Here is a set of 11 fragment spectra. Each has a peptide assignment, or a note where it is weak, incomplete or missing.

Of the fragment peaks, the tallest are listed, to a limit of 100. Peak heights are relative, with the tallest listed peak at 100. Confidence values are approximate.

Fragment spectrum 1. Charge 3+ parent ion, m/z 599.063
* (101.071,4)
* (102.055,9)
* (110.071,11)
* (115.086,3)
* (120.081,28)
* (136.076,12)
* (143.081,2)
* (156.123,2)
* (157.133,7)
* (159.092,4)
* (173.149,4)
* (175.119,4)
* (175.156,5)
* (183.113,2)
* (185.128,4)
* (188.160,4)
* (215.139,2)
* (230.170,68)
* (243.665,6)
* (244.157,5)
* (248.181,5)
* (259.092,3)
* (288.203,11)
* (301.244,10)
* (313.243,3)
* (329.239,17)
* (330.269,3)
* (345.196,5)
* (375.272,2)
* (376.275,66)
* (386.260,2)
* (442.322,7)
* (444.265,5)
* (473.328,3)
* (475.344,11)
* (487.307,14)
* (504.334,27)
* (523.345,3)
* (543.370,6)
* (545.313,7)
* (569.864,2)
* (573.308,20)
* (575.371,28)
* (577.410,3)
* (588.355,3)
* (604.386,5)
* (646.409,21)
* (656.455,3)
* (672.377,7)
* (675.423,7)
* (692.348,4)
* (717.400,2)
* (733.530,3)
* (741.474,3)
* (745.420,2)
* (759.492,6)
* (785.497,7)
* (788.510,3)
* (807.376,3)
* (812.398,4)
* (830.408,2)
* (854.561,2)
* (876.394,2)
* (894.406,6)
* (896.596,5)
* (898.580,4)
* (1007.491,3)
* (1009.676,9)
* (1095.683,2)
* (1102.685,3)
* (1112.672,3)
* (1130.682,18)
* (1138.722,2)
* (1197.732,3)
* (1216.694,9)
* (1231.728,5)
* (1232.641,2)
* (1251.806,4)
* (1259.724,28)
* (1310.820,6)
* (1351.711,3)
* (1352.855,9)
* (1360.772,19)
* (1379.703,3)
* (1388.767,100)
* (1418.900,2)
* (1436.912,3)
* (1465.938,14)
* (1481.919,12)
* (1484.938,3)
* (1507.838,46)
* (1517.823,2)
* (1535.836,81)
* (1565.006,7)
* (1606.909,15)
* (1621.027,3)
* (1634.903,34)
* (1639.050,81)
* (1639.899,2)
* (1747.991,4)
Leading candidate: (+229.16)-VLTLELYK(+229.16)K(+229.16) picked at isotope +1
Confidence: 99%
Modified residues: a TMT 6/10/11-plex tag on the N-terminus, a TMT 6/10/11-plex tag on K8 and a TMT 6/10/11-plex tag on K9
Chemical formula: C77[13C]12H151N14[15N]3O20
Explained intensity: 24%
Taxon: Homo sapiens
Fragment matches: 376.275 y1, 733.530 y2, 896.596 y3, 1009.676 y4, 1138.722 y5, 569.864 y5^2, 1251.806 y6, 1352.855 y7, 1465.938 y8, 329.239 b1, 442.322 b2, 543.370 b3, 656.455 b4, 785.497 b5, 898.580 b6, 1418.900 b8, 301.244 a1, 102.055 immonium E, 136.076 immonium Y, 230.170 tag ion

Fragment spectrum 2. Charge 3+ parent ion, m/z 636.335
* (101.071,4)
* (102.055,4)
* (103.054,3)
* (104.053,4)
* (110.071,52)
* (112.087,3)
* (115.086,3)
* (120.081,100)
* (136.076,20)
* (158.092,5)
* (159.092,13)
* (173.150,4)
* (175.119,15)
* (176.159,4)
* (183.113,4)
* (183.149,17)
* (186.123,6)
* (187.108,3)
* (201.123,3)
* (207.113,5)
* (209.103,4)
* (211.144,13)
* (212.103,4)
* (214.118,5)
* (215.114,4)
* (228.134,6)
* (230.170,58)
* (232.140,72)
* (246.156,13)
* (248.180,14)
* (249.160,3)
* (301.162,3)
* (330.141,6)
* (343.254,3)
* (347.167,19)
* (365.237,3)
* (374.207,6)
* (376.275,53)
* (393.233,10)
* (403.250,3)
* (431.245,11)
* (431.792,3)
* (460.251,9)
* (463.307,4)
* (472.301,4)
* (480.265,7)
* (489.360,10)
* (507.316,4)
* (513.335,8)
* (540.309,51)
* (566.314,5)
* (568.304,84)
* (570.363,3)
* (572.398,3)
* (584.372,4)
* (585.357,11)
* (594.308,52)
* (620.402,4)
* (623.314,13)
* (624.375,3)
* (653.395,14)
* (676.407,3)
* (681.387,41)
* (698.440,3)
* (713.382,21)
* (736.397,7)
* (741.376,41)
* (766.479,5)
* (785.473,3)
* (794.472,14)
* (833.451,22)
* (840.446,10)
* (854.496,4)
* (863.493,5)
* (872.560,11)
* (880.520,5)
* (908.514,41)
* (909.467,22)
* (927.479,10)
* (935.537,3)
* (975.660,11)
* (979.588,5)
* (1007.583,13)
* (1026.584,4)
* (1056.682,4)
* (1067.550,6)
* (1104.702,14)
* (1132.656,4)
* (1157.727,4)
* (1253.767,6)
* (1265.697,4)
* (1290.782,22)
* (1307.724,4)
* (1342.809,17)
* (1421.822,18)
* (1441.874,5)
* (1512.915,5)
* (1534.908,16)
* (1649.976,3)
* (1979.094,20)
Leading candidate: (+229.16)-YSNFVSFPLYLN(+0.98)GR
Confidence: 99%
Modified residues: a TMT 6/10/11-plex tag on the N-terminus and deamidation on N12
Chemical formula: C88[13C]4H132N19[15N]O24
Explained intensity: 41%
Taxon: Homo sapiens
Fragment matches: 175.119 y1, 232.140 y2, 347.167 y3, 460.251 y4, 623.314 y5, 736.397 y6, 833.451 y7, 1067.550 y9, 393.233 b1, 480.265 b2, 594.308 b3, 741.376 b4, 840.446 b5, 927.479 b6, 158.092 y1-NH3, 215.114 y2-NH3, 330.141 y3-NH3, 909.467 b6-H2O, 365.237 a1, 566.314 a3, 713.382 a4, 374.207 internal-PLY, 112.087 immonium R-NH3, 120.081 immonium F, 136.076 immonium Y, 230.170 tag ion

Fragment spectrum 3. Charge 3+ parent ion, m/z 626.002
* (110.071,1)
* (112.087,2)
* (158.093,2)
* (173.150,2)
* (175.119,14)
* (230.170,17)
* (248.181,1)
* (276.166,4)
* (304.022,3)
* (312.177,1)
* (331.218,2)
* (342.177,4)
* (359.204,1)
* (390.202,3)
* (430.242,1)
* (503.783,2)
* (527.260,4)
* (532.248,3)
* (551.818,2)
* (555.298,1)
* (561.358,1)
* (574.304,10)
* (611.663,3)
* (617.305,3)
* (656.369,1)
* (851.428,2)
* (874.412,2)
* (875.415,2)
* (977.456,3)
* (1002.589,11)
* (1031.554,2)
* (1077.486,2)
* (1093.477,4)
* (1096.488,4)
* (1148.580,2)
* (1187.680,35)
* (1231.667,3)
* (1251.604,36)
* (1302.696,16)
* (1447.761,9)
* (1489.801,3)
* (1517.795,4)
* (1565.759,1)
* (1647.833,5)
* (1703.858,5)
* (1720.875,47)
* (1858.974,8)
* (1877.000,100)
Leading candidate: (+229.16)-TQN(+0.98)GQDK(+229.16)TNAPSR
Confidence: 98%
Modified residues: a TMT 6/10/11-plex tag on the N-terminus, deamidation on N3 and a TMT 6/10/11-plex tag on K7
Chemical formula: C71[13C]8H132N22[15N]2O28
Explained intensity: 25%
Taxon: Homo sapiens
Fragment matches: 175.119 y1, 359.204 y3, 430.242 y4, 1002.589 y7, 1302.696 y10, 331.218 b1, 574.304 b3, 874.412 b6, 1231.667 b7, 1517.795 b10, 158.093 y1-NH3, 342.177 y3-NH3, 527.260 y5-NH3, 1489.801 a10, 112.087 immonium R-NH3, 230.170 tag ion

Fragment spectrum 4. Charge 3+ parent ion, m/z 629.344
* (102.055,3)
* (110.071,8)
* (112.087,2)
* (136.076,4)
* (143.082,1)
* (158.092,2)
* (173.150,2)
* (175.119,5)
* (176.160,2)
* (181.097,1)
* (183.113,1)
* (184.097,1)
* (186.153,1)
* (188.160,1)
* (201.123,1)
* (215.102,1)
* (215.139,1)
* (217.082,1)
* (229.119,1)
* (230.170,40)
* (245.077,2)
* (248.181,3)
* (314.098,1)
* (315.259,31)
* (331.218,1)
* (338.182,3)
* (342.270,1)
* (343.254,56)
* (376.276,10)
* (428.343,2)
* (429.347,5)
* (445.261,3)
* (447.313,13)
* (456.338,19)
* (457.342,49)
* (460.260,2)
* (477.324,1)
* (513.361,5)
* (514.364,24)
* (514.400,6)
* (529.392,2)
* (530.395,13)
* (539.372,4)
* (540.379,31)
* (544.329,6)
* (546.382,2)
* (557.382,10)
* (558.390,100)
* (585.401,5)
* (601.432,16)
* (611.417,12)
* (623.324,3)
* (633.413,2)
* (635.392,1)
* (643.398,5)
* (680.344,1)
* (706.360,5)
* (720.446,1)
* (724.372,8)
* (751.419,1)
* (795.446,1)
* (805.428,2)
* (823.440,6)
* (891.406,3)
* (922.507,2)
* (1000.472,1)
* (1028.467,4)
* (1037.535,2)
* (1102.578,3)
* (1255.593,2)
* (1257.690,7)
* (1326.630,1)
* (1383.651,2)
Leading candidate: (+229.16)-TEYTVVDESSVAK(+229.16)
Confidence: 90%
Modified residues: a TMT 6/10/11-plex tag on the N-terminus and a TMT 6/10/11-plex tag on K13
Chemical formula: C77[13C]8H138N16[15N]2O29
Explained intensity: 18%
Taxon: Homo sapiens
Fragment matches: 376.276 y1, 447.313 y2, 546.382 y3, 633.413 y4, 720.446 y5, 331.218 b1, 460.260 b2, 623.324 b3, 724.372 b4, 823.440 b5, 922.507 b6, 1037.535 b7, 706.360 b4-H2O, 805.428 b5-H2O, 795.446 a5, 102.055 immonium E, 136.076 immonium Y, 230.170 tag ion

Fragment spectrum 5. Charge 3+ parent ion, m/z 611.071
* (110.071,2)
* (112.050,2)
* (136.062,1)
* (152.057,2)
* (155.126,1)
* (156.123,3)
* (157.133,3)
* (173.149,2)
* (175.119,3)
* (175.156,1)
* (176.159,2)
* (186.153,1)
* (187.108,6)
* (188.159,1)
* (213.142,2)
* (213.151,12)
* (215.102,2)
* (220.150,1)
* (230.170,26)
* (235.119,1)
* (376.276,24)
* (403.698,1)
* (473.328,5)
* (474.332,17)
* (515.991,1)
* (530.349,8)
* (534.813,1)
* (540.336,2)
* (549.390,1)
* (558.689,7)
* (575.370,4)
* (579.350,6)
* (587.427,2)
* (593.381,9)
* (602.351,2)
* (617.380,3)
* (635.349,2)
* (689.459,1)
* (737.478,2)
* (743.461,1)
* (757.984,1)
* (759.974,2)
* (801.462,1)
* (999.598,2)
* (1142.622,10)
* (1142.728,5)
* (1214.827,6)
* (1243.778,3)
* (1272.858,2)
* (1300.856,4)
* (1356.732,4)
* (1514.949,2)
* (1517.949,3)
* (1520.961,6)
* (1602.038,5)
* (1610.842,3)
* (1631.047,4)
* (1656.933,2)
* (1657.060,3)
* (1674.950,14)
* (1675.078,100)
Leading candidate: (+229.16)-K(+229.16)TPAK(+229.16)SPGK(+229.16) picked at isotope +1
Confidence: 75%
Fragment matches: 376.276 y1, 530.349 y3, 617.380 y4, 1142.728 y7, 1243.778 y8, 587.427 b1, 1300.856 b6, 1272.858 a6, 230.170 tag ion

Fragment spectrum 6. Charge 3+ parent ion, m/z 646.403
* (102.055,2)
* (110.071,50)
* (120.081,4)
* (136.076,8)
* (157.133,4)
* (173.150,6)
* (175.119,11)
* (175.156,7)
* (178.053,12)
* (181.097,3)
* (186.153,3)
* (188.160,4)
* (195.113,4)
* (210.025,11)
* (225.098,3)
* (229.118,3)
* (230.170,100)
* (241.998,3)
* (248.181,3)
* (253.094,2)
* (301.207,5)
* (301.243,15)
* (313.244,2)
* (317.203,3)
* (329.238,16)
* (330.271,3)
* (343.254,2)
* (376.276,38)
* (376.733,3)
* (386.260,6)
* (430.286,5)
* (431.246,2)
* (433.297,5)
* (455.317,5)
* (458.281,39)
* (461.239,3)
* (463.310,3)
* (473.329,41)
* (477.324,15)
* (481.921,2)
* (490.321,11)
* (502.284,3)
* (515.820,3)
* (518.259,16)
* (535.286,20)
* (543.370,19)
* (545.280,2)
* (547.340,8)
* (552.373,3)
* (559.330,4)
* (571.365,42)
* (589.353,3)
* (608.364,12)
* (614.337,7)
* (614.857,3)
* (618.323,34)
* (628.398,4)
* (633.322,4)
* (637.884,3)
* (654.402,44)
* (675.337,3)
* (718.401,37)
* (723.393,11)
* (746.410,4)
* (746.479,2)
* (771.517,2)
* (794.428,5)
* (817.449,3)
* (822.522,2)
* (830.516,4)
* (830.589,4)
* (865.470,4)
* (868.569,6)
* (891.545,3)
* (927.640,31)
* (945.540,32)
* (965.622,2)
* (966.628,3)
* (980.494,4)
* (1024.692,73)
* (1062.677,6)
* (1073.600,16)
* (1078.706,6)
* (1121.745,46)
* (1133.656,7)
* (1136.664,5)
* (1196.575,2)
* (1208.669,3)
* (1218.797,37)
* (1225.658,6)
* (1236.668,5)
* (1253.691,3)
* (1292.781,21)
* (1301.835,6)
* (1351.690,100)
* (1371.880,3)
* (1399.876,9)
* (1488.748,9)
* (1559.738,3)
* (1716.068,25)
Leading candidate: (+229.16)-VEIM(+15.99)PPPPK(+229.16)PK(+229.16) picked at isotope +1
Confidence: 99%
Modified residues: a TMT 6/10/11-plex tag on the N-terminus, oxidation on M4, a TMT 6/10/11-plex tag on K9 and a TMT 6/10/11-plex tag on K11
Chemical formula: C82[13C]12H157N16[15N]3O21S
Explained intensity: 49%
Taxon: Homo sapiens
Fragment matches: 376.276 y1, 473.329 y2, 830.589 y3, 927.640 y4, 1024.692 y5, 1121.745 y6, 1218.797 y7, 329.238 b1, 458.281 b2, 571.365 b3, 718.401 b4, 455.317 y2-H2O, 1301.835 y8-CH4SO, 654.402 b4-CH4SO, 1399.876 b9-CH4SO, 301.243 a1, 430.286 a2, 543.370 a3, 552.373 internal-PPK(+229.16), 746.479 internal-PPPPK(+229.16), 102.055 immonium E, 230.170 tag ion

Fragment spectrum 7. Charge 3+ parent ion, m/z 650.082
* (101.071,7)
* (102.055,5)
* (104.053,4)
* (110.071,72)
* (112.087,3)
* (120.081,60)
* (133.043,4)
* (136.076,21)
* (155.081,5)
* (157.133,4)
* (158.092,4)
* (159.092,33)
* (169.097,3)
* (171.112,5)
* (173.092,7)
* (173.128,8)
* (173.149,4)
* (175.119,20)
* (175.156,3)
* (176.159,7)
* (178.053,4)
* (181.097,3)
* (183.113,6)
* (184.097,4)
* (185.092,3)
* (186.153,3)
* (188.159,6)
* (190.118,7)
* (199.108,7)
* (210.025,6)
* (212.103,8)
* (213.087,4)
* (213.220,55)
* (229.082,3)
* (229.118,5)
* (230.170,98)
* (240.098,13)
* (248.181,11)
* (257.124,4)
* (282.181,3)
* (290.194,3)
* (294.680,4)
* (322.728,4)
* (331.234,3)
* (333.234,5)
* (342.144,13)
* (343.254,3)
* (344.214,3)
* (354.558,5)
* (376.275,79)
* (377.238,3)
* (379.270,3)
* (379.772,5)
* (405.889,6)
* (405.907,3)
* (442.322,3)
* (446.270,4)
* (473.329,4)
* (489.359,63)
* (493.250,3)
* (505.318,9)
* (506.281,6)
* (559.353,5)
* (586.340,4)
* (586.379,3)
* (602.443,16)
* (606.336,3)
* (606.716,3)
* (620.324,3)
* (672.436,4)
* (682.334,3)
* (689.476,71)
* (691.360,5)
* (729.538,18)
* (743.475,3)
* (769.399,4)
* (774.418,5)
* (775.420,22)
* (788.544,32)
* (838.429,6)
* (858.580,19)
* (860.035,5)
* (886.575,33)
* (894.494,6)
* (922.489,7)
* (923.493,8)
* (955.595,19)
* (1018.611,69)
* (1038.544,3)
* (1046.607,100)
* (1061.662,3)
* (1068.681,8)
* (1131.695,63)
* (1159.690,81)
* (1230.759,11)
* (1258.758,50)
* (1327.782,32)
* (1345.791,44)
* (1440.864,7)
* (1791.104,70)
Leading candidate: (+229.16)-K(+229.16)GLEC(+57.02)LVSILK(+229.16) picked at isotope +1
Confidence: 99%
Modified residues: a TMT 6/10/11-plex tag on the N-terminus, a TMT 6/10/11-plex tag on K1, carbamidomethylation on C5 and a TMT 6/10/11-plex tag on K11
Chemical formula: C80[13C]12H162N17[15N]3O22S
Explained intensity: 56%
Fragment matches: 376.275 y1, 489.359 y2, 602.443 y3, 689.476 y4, 788.544 y5, 1061.662 y7, 322.728 b2^2, 379.270 b3^2, 886.575 b4, 1046.607 b5, 1159.690 b6, 1258.758 b7, 1345.791 b8, 1327.782 b8-H2O, 1440.864 b9-H2O, 729.538 a3, 858.580 a4, 1018.611 a5, 1131.695 a6, 1230.759 a7, 102.055 immonium E, 133.043 immonium C(cam), 230.170 tag ion, 379.772 b3^2+i

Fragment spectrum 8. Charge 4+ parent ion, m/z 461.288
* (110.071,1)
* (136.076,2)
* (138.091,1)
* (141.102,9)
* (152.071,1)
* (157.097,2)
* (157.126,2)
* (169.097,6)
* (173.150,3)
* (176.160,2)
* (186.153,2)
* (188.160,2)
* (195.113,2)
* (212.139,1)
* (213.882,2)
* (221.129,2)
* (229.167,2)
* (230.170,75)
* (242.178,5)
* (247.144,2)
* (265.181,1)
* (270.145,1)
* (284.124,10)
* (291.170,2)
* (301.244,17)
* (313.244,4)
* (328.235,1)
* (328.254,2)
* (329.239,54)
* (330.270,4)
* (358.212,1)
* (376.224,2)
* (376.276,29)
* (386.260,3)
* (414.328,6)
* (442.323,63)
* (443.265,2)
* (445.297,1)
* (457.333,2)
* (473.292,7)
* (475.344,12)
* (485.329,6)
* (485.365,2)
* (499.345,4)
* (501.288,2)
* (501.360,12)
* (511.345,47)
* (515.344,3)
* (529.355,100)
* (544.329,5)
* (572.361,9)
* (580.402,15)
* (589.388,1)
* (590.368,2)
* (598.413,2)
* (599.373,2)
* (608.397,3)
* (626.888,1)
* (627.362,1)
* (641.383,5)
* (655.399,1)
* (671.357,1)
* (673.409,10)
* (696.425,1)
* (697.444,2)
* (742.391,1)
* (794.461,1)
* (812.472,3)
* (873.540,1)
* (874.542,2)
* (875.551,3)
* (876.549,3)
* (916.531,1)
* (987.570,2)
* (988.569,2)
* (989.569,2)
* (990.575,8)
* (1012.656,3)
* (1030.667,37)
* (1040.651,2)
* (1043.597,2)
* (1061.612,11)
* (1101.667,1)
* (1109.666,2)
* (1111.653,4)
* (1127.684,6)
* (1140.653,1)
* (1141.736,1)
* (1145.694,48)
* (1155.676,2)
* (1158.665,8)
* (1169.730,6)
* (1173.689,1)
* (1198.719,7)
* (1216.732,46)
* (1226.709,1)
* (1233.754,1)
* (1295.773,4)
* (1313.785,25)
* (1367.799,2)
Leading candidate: (+229.16)-VLSPADK(+229.16)TN(-17.03)VK(+229.16)
Confidence: 65%
Fragment matches: 376.276 y1, 475.344 y2, 572.361 y3, 673.409 y4, 1030.667 y5, 1145.694 y6, 1216.732 y7, 1313.785 y8, 329.239 b1, 442.323 b2, 529.355 b3, 697.444 b5, 812.472 b6, 1169.730 b7, 1367.799 b9, 457.333 y2-H2O, 655.399 y4-H2O, 1012.656 y5-H2O, 1127.684 y6-H2O, 1198.719 y7-H2O, 1295.773 y8-H2O, 511.345 b3-H2O, 608.397 b4-H2O, 794.461 b6-H2O, 626.888 b8-H2O^2, 301.244 a1, 414.328 a2, 501.360 a3, 1141.736 a7, 141.102 internal-PA-CO, 169.097 internal-PA, 284.124 internal-PAD, 445.297 internal-DK(+229.16)-CO, 473.292 internal-DK(+229.16), 544.329 internal-ADK(+229.16), 641.383 internal-PADK(+229.16), 671.357 internal-DK(+229.16)TN(-17.03), 230.170 tag ion

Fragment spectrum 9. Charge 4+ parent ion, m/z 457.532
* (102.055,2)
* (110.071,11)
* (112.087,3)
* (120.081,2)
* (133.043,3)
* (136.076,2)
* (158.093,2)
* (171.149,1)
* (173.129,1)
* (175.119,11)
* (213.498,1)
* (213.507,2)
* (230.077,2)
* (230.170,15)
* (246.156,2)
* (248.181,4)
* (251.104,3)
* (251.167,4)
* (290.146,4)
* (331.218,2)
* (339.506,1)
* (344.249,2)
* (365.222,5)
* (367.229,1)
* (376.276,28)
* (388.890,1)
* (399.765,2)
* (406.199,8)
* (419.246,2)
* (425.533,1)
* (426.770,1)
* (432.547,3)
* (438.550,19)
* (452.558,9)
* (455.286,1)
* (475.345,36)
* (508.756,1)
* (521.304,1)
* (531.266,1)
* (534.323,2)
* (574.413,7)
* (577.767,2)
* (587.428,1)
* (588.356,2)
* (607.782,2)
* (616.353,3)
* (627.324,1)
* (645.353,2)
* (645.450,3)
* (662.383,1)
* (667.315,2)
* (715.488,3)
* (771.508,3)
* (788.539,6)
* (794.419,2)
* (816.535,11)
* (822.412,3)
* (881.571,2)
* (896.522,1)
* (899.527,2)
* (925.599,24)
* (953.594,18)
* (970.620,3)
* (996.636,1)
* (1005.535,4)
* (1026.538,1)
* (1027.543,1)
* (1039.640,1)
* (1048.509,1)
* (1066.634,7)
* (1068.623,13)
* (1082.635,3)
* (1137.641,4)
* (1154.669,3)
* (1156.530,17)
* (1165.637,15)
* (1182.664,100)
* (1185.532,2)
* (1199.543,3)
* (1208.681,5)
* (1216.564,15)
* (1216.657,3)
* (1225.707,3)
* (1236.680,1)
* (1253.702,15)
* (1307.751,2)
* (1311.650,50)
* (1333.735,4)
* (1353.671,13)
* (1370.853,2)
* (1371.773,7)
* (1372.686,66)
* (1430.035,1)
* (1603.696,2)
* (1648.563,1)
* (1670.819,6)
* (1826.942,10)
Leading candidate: (+229.16)-K(+229.16)QTHNN(+0.98)AVVK(+229.16)
Confidence: 75%
Next best: (+229.16)-K(+229.16)QTHN(+0.98)NAVVK(+229.16) (25%)
Taxon: Homo sapiens
Fragment matches for the first candidate: 376.276 y1, 475.345 y2, 574.413 y3, 645.450 y4, 587.428 b1, 715.488 b2, 816.535 b3, 953.594 b4, 534.323 b5^2, 1182.664 b6, 1253.702 b7, 399.765 b3-H2O^2, 1165.637 b6-NH3, 1236.680 b7-NH3, 788.539 a3, 925.599 a4, 1154.669 a6, 1225.707 a7, 110.071 immonium H, 230.170 tag ion

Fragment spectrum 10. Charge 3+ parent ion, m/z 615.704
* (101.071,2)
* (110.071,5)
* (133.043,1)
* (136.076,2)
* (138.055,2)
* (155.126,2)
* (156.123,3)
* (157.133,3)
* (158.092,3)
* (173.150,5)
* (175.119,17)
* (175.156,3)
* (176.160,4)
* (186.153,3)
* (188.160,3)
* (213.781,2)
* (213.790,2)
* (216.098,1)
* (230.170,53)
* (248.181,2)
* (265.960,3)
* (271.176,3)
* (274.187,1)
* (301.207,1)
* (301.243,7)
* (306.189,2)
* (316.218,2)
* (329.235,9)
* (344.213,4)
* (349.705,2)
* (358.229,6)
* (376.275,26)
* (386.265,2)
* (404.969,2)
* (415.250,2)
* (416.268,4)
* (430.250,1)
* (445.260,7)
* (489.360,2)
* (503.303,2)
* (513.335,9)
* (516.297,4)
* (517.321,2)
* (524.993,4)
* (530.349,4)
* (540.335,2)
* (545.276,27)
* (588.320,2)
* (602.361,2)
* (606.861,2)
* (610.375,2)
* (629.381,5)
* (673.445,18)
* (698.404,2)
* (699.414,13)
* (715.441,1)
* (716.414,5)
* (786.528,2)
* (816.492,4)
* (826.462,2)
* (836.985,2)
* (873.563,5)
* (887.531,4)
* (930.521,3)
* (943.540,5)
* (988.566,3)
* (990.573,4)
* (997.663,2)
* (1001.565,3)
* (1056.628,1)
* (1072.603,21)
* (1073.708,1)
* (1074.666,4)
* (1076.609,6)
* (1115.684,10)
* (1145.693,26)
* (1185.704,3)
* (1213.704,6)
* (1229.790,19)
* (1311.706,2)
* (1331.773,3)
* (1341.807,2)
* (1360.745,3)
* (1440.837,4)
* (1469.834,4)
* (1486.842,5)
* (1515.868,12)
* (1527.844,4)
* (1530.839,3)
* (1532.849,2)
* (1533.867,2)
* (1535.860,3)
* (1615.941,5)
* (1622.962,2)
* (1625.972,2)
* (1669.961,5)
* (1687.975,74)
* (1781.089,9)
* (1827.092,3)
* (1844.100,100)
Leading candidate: (+229.16)-VSSLGK(+229.16)DWHK(+229.16) picked at isotope +1
Confidence: 95%
Modified residues: a TMT 6/10/11-plex tag on the N-terminus, a TMT 6/10/11-plex tag on K6 and a TMT 6/10/11-plex tag on K10
Chemical formula: C76[13C]12H141N18[15N]3O21
Explained intensity: 39%
Taxon: Homo sapiens
Fragment matches: 376.275 y1, 513.335 y2, 699.414 y3, 1341.807 y7, 1515.868 y9, 329.235 b1, 416.268 b2, 503.303 b3, 1145.693 b7, 1331.773 b8, 301.243 a1, 1844.100 prec, 110.071 immonium H, 230.170 tag ion

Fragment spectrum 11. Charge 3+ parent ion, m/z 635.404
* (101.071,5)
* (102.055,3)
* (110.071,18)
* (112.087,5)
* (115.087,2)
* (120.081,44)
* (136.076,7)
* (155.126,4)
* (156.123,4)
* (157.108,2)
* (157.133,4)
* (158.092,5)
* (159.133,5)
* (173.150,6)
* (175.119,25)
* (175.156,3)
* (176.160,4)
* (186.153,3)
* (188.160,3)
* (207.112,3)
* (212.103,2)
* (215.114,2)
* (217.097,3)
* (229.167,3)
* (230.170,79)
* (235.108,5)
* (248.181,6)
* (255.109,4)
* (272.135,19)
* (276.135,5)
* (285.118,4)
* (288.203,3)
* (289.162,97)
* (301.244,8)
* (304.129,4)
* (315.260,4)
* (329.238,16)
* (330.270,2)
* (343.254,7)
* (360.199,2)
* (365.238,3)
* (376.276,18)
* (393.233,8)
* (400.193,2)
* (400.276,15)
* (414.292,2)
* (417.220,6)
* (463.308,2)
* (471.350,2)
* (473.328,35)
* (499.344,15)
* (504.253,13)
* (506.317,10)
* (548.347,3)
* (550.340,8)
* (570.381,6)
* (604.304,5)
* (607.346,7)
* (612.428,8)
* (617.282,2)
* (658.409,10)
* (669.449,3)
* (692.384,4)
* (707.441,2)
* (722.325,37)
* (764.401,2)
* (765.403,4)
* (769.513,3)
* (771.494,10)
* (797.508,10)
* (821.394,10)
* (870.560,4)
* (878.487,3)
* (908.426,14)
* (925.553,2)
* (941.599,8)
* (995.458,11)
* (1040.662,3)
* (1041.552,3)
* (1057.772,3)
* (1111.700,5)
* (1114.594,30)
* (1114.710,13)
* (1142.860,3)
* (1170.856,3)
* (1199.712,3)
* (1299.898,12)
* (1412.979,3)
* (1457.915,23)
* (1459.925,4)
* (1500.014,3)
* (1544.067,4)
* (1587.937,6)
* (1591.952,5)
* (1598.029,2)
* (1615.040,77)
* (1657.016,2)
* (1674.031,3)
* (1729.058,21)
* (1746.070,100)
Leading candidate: (+229.16)-LK(+229.16)K(+229.16)LELSDNR picked at isotope +1
Confidence: 99%
Modified residues: a TMT 6/10/11-plex tag on the N-terminus, a TMT 6/10/11-plex tag on K2 and a TMT 6/10/11-plex tag on K3
Chemical formula: C76[13C]12H154N19[15N]3O23
Explained intensity: 33%
Taxon: Homo sapiens
Fragment matches: 175.119 y1, 289.162 y2, 604.304 y5, 343.254 b1, 1057.772 b3, 1170.856 b4, 1299.898 b5, 1412.979 b6, 1500.014 b7, 1615.040 b8, 157.108 y1-H2O, 158.092 y1-NH3, 272.135 y2-NH3, 315.260 a1, 1142.860 a4, 102.055 immonium E, 112.087 immonium R-NH3, 230.170 tag ion

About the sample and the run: Origin (species): Homo sapiens. Digest: trypsin. The data come from Q Exactive HF-X. Charge deconvolution was applied to those fragments whose charge was readable.